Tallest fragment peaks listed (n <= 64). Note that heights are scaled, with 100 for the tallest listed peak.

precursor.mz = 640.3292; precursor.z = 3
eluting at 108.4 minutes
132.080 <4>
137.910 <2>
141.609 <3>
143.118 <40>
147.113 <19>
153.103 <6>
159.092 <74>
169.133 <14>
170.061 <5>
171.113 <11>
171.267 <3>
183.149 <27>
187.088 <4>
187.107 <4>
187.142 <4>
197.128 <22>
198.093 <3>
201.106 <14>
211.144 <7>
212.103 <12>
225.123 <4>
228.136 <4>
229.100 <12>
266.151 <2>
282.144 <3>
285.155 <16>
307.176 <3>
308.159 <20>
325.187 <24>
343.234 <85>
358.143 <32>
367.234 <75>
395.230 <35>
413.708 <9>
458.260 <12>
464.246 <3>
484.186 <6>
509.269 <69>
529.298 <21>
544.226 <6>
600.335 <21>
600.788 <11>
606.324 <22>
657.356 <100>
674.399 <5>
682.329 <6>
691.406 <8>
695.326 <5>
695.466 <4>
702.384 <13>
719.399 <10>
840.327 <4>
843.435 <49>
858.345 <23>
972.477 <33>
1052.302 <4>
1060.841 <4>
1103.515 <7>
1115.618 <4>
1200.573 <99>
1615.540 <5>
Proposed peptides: {"[Gln->pyro-Glu]-QIGINPLPMEWGAADPVK": "99%"}
Modified residues: cyclisation to pyroglutamate on the N-terminus; Formula: C88H135N21O25S; Calculated monoisotopic mass: 1917.9659 Da; Precursor error: -0.1 ppm; Explained intensity: 85%; Backbone bonds with an ion: 15 of 17; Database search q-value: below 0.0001; Source protein: GTP cyclohydrolase II (SMACR_07018, A0A8S8ZCW7); Taxon: Sordaria macrospora; Neutral mass: 1917.966 Da
Ion assignments: 143.118 -> internal IG-28; 147.113 -> y1; 159.092 -> immonium W; 171.113 -> internal IG; 183.149 -> internal PL-28; 197.128 -> a2; 201.106 -> internal PM-28; 211.144 -> internal PL; 212.103 -> internal NP; 225.123 -> b2; 228.136 -> internal IN; 229.100 -> internal PM; 282.144 -> b3; 285.155 -> internal GIN; 325.187 -> internal INP; 343.234 -> y3; 358.143 -> internal PME; 367.234 -> a4; 395.230 -> b4; 413.708 -> y8-17(2+); 458.260 -> y4; 509.269 -> b5; 529.298 -> y5; 544.226 -> internal PMEW; 600.335 -> y6; 600.788 -> y11(2+); 606.324 -> b6; 657.356 -> y7; 702.384 -> b7-17; 843.435 -> y8; 972.477 -> y9; 1103.515 -> y10; 1200.573 -> y11

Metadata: Organism(s): Sordaria macrospora. Experimental condition: strain: R19027 (wild type); genotype: wild type; genome: PRJNA391581; material: mycelium; time: 7 days; medium: BMM liquid medium; method: trypsin digestion, pH 8. The digest was prepared with trypsin.